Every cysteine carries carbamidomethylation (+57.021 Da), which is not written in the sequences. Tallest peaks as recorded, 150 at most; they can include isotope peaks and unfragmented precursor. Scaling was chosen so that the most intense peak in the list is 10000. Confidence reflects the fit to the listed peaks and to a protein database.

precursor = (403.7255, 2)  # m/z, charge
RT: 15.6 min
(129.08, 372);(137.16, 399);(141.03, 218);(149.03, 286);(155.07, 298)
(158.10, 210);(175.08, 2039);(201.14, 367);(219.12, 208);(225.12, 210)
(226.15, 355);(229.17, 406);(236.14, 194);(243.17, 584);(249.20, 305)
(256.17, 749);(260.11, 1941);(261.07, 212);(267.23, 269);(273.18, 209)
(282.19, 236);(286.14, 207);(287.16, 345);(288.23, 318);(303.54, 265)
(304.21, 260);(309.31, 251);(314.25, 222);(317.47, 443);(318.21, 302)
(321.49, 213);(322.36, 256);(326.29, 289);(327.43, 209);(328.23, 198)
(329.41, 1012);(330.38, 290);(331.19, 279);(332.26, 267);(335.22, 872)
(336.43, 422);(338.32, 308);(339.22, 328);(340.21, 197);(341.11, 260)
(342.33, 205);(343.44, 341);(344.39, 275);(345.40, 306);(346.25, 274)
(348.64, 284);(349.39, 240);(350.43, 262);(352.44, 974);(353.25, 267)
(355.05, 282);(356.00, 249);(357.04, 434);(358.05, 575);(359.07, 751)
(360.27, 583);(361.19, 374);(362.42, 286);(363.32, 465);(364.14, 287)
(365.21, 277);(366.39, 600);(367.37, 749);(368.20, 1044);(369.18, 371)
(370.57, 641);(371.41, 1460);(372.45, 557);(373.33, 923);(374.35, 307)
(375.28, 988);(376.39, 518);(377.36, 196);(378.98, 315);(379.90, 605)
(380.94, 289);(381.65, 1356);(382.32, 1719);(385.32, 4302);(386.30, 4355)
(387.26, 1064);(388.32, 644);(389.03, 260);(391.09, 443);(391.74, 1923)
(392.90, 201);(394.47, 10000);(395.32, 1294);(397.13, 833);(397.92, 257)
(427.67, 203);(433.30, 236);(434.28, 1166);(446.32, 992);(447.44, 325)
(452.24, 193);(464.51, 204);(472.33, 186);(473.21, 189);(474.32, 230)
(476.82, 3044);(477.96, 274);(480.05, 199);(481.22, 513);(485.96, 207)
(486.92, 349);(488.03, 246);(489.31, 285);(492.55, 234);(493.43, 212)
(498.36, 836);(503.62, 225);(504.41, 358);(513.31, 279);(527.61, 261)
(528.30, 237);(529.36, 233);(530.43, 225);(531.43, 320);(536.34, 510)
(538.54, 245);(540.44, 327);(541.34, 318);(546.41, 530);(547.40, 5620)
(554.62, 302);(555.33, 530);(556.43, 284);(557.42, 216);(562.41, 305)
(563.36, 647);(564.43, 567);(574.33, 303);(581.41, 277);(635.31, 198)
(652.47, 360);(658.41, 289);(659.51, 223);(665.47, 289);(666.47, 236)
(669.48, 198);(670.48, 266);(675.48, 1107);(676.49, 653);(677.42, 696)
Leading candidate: MQIAHAK[+8.0142]
Chance of being right: 99%
Molecular formula: C28[13C]6H59N9[15N]2O9S
Error: +0.6 ppm
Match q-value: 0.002
Protein's organism: Staphylococcus aureus
Neutral mass: 805.436 Da
Stretches of unproven order: H5-K7
Interpreted peaks:
  363.32 y3+
  434.28 y4+
  547.40 y5+
  675.48 y6+
  260.11 b2+
  373.33 b3+
  243.17 b2-NH3+
  563.36 b5-H2O+
  394.47 parent-H2O++
  374.35 b3+ isotope

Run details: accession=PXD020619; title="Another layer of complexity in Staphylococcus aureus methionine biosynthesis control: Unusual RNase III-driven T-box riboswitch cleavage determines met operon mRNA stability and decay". This sample is of Staphylococcus aureus subsp. aureus str. Newman origin. Protease for the digest: trypsin. Spectra were acquired by CID fragmentation. Fragments were measured at unit resolution, so match them within 0.5 m/z.